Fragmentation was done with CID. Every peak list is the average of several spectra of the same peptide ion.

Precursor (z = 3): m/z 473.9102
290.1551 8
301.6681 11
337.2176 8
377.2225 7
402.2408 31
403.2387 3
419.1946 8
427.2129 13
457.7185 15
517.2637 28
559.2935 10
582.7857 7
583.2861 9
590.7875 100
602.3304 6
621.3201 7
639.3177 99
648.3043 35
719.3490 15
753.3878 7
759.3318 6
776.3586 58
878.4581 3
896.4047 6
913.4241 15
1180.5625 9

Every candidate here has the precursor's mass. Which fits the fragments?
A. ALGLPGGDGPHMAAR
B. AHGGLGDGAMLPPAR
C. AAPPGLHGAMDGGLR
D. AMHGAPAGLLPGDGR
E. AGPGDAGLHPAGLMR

(C)
How many b and y ions does each candidate match? 0 for A, 0 for B, 9 for C, 0 for D and 2 for E.

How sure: 0.99
Marked peaks:
| m/z | ion |
|---|---|
| 402.2408 | y4 |
| 517.2637 | y5 |
| 648.3043 | y6 |
| 719.3490 | y7 |
| 776.3586 | y8 |
| 913.4241 | y9 |
| 1180.5625 | y12 |
| 590.7875 | y12²⁺ |
| 639.3177 | y13²⁺ |
| 759.3318 | y8-NH3 |
| 896.4047 | y9-NH3 |
| 559.2935 | internal PPGLHG |
| 403.2387 | y4+i |